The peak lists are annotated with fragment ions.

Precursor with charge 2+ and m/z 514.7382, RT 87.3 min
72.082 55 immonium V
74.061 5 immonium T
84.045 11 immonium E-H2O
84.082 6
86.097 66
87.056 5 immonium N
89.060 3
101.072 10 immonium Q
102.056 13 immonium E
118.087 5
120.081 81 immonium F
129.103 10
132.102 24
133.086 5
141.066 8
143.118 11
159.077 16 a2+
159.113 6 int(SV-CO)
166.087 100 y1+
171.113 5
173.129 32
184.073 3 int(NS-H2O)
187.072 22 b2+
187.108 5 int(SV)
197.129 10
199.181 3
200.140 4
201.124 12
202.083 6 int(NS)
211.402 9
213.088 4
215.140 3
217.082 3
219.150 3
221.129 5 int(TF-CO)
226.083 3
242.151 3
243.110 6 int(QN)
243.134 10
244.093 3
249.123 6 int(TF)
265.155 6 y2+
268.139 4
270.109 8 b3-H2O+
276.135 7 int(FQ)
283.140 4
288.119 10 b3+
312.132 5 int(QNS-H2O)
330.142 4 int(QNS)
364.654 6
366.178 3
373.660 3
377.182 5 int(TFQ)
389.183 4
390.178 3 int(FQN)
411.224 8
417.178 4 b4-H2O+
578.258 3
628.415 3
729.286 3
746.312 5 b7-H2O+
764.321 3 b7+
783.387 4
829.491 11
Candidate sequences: {"GETFQNSVF": "95%"}
Calculated mass: 1027.4611 Da | Precursor mass error: +0.7 ppm | Intensity explained: 58% | Protein: Stearoyl-CoA desaturase (SCD, O00767) | Position in protein: 239-247 | Protein's organism: Homo sapiens

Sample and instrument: Biological source: Homo sapiens. Sample details: strain: HAP1; material: cultured cells; extract: HLA class I immunopeptides (W6/32 immunoprecipitation). These are peptides measured without any protease digest. The fragmentation method was HCD, and the measurements were made on Q Exactive HF.